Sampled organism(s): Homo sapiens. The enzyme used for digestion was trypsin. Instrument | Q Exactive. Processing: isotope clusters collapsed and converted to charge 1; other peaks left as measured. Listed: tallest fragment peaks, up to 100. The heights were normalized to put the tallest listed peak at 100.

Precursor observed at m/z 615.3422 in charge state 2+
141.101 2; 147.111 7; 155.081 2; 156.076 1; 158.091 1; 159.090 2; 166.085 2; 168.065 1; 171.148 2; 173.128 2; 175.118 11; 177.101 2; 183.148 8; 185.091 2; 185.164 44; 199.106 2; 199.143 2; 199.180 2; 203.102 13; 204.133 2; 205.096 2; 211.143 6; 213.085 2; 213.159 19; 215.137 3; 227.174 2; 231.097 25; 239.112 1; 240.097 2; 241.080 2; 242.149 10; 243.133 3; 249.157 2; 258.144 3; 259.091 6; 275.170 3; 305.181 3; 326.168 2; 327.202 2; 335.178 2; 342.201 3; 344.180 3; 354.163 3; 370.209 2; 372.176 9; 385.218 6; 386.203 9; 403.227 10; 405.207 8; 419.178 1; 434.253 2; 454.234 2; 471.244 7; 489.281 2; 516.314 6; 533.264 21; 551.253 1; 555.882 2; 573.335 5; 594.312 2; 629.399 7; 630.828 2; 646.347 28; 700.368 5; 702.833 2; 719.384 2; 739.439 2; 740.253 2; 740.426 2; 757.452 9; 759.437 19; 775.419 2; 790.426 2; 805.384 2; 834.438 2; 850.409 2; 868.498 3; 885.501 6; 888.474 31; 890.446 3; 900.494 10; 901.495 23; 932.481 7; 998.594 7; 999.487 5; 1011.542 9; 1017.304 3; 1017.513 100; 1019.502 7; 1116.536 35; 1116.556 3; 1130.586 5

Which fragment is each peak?
175.12 is y1 +R, 405.21 is y3 +TE, 533.26 is y4 +Q, 646.35 is y5 +L, 759.44 is y6 +L, 888.47 is y7 +E, 1017.51 is y8 +E, 213.16 is b2 +VI, 342.20 is b3 +E, 471.24 is b4 +E, 158.09 is y1-NH3, 185.16 is a2, 199.18 is int. LL-CO, 203.10 is int. TE-CO, 213.09 is int. TE-H2O, 215.14 is int. IE-CO, 227.17 is int. LL, 231.10 is int. TE, 241.08 is int. EE-H2O, 242.15 is int. LQ, 243.13 is int. IE, 259.09 is int. EE, 354.16 is int. IEE-H2O, 372.18 is int. IEE

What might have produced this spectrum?
VIEELLQTER, probability 99%